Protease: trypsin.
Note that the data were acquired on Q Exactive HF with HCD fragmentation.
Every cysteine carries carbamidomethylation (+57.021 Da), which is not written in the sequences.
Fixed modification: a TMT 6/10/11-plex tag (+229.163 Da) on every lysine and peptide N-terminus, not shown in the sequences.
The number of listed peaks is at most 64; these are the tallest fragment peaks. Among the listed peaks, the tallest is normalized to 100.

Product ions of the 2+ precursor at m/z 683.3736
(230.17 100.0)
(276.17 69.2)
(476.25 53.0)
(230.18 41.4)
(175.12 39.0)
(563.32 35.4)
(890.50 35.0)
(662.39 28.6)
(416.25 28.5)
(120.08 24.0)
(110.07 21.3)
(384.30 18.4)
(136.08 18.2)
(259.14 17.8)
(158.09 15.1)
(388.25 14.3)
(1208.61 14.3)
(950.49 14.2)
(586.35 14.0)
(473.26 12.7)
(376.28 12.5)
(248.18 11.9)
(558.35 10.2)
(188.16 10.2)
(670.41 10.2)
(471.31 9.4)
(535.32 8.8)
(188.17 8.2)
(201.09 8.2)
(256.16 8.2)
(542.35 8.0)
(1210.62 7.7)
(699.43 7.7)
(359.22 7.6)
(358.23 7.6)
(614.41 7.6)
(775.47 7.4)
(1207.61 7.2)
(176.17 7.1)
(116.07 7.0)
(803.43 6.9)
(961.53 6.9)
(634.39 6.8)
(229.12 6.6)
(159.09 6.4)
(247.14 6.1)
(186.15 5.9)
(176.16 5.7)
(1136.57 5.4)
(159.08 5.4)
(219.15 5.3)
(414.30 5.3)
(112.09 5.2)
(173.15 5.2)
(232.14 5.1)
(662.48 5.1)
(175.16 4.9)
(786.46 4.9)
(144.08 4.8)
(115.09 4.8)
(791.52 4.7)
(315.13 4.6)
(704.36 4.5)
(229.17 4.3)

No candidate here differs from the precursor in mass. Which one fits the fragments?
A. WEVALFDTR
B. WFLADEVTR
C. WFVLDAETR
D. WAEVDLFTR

C.

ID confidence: high, 99%
Peak labels: 112.09 imm(R-NH3); 120.08 imm(F); 158.09 y1-NH3+; 159.09 imm(W); 175.12 y1+; 201.09 internal-AE; 219.15 internal-FV-CO; 229.12 internal-LD; 230.17 intact tag; 247.14 internal-FV; 259.14 y2-NH3+; 276.17 y2+; 388.25 a1+; 416.25 b1+; 476.25 y4+; 535.32 a2+; 563.32 b2+; 634.39 a3+; 662.39 b3+; 704.36 y6+; 775.47 b4+; 803.43 y7+; 890.50 b5+; 950.49 y8+; 961.53 b6+